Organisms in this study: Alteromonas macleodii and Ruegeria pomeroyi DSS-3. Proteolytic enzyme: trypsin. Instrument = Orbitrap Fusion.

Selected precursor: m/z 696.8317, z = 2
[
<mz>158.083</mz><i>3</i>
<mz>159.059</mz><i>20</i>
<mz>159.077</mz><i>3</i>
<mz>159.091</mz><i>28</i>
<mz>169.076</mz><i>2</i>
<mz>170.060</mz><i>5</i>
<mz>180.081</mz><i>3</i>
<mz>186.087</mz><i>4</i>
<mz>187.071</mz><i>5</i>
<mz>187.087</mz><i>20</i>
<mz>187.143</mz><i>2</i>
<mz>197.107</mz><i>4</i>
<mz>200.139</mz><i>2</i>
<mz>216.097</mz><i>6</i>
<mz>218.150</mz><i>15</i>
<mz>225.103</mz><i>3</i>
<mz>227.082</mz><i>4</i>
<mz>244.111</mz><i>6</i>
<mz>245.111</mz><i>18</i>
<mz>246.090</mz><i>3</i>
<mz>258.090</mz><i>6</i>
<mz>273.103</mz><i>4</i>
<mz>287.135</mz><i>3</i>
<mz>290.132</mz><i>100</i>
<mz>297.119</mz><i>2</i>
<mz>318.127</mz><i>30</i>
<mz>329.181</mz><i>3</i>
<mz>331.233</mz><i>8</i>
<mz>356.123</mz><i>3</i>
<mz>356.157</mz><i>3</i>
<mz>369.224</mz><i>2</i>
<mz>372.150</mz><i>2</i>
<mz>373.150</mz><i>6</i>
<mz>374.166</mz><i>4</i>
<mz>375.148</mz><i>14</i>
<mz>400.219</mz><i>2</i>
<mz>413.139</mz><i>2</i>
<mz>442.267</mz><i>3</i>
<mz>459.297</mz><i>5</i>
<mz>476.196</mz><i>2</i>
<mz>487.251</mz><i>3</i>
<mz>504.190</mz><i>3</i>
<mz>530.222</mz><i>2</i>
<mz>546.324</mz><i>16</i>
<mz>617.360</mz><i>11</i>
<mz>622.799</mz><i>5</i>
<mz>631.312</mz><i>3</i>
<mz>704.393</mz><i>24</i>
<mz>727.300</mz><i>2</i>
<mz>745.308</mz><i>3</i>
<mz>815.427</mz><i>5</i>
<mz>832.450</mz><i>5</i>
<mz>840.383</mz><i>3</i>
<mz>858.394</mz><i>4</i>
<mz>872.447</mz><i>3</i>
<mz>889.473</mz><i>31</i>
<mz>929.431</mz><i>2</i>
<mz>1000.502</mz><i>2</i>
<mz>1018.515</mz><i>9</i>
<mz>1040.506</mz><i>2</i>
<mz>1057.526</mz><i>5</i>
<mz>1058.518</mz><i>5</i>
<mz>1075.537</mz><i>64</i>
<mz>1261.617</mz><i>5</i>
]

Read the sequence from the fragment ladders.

Given a precursor m/z of 696.8317 and a charge of 2+, the neutral mass equals 1391.649 Da.

y series, read from the C-terminus, beginning at water plus a proton (19.018):
y2 218.150: +199.132 = perhaps A + K (order unknown)
y3 331.233: +113.083 = L/I
y4 459.297: +128.064 = Q
y5 546.324: +87.027 = S
y6 617.360: +71.036 = A
y7 704.393: +87.033 = S
y8 832.450: +128.057 = Q
y9 889.473: +57.023 = G
y10 1018.515: +129.042 = E
y11 1075.537: +57.022 = G
y12 1261.617: +186.080 = W
What remains between the final y ion and the whole peptide (MH+)? 131.04 = M

Beginning at a proton (1.007), read the b ions from the N-terminus:
b2 318.127: +317.120 = perhaps M + W (order unknown)
b3 375.148: +57.021 = G
b4 504.190: +129.042 = E

Partial sequence: MWGEGQSASQL[gap 199.132]. Mass does not tell L from I, so L stands for either.

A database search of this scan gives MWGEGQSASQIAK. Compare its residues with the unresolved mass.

- AK: calculated 199.132, observed 199.132
Total: 1391.650 Da calculated, 1391.649 Da from the precursor.

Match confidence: 0.99
Assignments: 159.077: int(SA); 159.091: Imm-W; 186.087: int(GQ); 187.071: int(GE); 200.139: y2-H2O+; 216.097: int(QS); 218.150: y2+; 287.135: int(QSA); 290.132: a2+; 318.127: b2+; 329.181: int(SQI); 331.233: y3+; 372.150: int(GEGQ); 373.150: int(WGE); 374.166: int(QSAS); 375.148: b3+; 400.219: int(ASQI); 442.267: y4-NH3+; 459.297: y4+; 476.196: a4+; 504.190: b4+; 546.324: y5+; 617.360: y6+; 622.799: y12-NH3++; 631.312: y12++; 704.393: y7+; 815.427: y8-NH3+; 832.450: y8+; 872.447: y9-NH3+; 889.473: y9+; 1000.502: y10-H2O+; 1018.515: y10+; 1057.526: y11-H2O+; 1058.518: y11-NH3+; 1075.537: y11+; 1261.617: y12+